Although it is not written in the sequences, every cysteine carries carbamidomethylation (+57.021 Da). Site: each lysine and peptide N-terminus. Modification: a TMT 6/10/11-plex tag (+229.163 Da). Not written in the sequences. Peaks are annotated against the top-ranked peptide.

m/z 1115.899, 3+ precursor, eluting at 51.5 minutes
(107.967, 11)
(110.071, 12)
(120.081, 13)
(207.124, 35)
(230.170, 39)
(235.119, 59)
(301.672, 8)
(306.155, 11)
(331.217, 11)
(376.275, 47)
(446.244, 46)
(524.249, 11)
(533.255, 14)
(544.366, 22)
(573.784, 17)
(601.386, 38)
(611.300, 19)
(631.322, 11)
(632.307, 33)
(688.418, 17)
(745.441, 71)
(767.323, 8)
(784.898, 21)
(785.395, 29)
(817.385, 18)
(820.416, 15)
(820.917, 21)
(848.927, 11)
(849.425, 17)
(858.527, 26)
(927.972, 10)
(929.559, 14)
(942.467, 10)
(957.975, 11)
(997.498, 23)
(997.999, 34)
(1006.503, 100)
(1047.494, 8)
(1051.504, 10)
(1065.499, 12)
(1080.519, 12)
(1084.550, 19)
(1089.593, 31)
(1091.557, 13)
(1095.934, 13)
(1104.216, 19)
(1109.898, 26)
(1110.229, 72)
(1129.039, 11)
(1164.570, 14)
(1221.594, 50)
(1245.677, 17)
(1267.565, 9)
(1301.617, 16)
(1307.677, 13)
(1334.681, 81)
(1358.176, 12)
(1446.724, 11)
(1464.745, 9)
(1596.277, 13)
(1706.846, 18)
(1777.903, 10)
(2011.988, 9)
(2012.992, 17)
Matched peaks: {"376.275": "y(1)", "544.366": "y(3)", "601.386": "y(4)", "688.418": "y(5)", "745.441": "y(6)", "858.527": "y(7)", "929.559": "y(8)", "1089.593": "y(9)", "1245.677": "y(11)", "1706.846": "y(14)", "1777.903": "y(15)", "957.975": "y(16)(2+)", "2011.988": "y(17)", "1006.503": "y(17)(2+)", "1091.557": "y(19)(2+)", "1358.176": "y(24)(2+)", "331.217": "b(1)", "446.244": "b(2)", "631.322": "b(4)", "817.385": "b(6)", "1065.499": "b(8)", "1164.570": "b(9)", "1221.594": "b(10)", "1334.681": "b(11)", "784.898": "b(13)(2+)", "820.416": "b(14)(2+)", "848.927": "b(15)(2+)", "1129.039": "b(19)(2+)", "1446.724": "y(12)-NH3", "997.498": "y(17)-H2O(2+)", "997.999": "y(17)-NH3(2+)", "1047.494": "b(8)-H2O", "1109.898": "precursor-H2O(3+)", "1110.229": "precursor-NH3(3+)", "207.124": "int. PH-CO", "235.119": "int. PH", "306.155": "int. PHA", "767.323": "int. PHAGWW[Dioxidation]", "110.071": "imm H", "120.081": "imm F", "230.170": "tag ion", "785.395": "b(13)(2+) M+1", "820.917": "b(14)(2+) M+1", "849.425": "b(15)(2+) M+1", "2012.992": "y(17) M+1"}
Top hit: TDANGEFTVGIPHAGWW[Dioxidation]GVCALGSGPAK
Assignment confidence: more likely than not
Other candidates: TDANGEFTVGIPHAGW[Dioxidation]WGVCALGSGPAK, less likely
From protein: DUF4198 domain-containing protein (DQK91_18590, A0A6P1ZCS2); Residues: 225-252

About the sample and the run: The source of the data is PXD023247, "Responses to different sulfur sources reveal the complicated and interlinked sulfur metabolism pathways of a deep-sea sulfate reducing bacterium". The specimen is from Oceanidesulfovibrio marinus. Sample details: run type: fraction series; strain: CS1; material: cells. Peptides were produced with trypsin as the protease. Data were collected with HCD fragmentation on Q Exactive Plus.